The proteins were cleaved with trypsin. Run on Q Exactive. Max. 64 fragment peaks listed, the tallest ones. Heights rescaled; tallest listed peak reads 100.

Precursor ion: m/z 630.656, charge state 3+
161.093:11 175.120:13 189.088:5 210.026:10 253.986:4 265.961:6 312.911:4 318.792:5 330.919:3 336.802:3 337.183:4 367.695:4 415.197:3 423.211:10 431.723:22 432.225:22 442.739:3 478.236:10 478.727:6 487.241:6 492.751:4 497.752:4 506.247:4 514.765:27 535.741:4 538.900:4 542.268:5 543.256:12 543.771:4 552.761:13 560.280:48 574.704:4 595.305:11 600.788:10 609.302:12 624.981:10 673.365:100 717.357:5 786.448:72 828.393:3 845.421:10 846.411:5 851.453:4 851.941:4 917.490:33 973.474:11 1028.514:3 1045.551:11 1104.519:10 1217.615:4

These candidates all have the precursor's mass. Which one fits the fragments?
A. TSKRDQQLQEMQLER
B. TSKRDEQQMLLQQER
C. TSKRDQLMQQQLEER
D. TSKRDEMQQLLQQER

B
b and y ions that find a matching peak: 3 for A, 18 for B, 3 for C and 13 for D.

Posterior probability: 99%
Fragment annotation: 673.365 is y5; 786.448 is y6; 560.280 is y4; 917.490 is y7; 514.765 is y8-NH3++; 432.225 is y3; 552.761 is b9++; 175.120 is y1; 543.256 is y4-NH3; 609.302 is b10++; 1045.551 is y8; 973.474 is b8; 161.093 is a2; 600.788 is b10-NH3++; 423.211 is b7++; 624.981 is p-NH3+++; 845.421 is b7; 1104.519 is b9; 478.236 is b8-H2O++; 487.241 is b8++; 478.727 is b8-NH3++; 189.088 is b2; 717.357 is b6; 542.268 is y4-H2O; 337.183 is y5++; 851.453 is y13++; 1028.514 is y8-NH3; 828.393 is b7-NH3; 415.197 is y3-NH3